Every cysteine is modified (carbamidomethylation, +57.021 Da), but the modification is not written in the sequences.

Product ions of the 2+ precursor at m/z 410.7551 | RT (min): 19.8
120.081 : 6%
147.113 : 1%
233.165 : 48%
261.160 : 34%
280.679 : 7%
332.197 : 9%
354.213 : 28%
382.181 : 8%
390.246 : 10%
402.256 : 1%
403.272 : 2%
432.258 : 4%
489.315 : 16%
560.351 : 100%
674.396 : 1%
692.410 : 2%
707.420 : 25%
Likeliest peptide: IFAVSRK (confidence 0.99)
Mods: none
Calculated mass: 819.4967 Da
Share of listed intensity explained: 95%
Measured neutral mass: 819.496 Da
Order not fixed by the main ion series: S5-R6
Ions assigned: 120.081 (imm. F) | 147.113 (y1) | 233.165 (a2) | 261.160 (b2) | 280.679 (y5^2) | 332.197 (b3) | 354.213 (y6^2) | 390.246 (y3) | 489.315 (y4) | 560.351 (y5) | 674.396 (b6) | 707.420 (y6)

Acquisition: Experimental condition: run type: standard. Fragmentation technique: HCD. Source: synthetic peptides.